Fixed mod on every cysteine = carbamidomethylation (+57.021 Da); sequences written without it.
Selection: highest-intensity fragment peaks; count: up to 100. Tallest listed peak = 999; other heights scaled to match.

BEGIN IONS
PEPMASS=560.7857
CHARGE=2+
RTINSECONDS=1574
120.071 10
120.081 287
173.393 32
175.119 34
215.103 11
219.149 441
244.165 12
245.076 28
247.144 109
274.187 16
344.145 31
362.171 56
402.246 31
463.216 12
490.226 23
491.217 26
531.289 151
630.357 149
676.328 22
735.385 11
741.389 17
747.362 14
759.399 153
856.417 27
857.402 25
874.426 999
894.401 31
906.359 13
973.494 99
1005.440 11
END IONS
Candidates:
1. FVDEVEQVR	0.99
PTMs: none
Molecular formula: C49H77N13O17
Calculated monoisotopic mass: 1119.5560 Da
Mass error: +0.7 ppm
Matched intensity: 94%
Bond coverage: 8 of 8
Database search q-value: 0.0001
Observed mass: 1119.557 Da
Peak labels:
120.081  imm. F
175.119  y1
215.103  internal VD
219.149  a2
245.076  internal DE
247.144  b2
274.187  y2
344.145  internal VDE
362.171  b3
402.246  y3
463.216  a4
491.217  b4
531.289  y4
630.357  y5
741.389  y6-H2O
759.399  y6
856.417  y7-H2O
857.402  y7-NH3
874.426  y7
973.494  y8

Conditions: Taxonomy: Ferrimicrobium acidiphilum DSM 19497. Sample conditions: run type: fraction series; strain: DSM 19497; material: cells; fraction: basic reverse phase fraction 04. The digesting enzyme was trypsin. Acquisition: HCD on Orbitrap Fusion.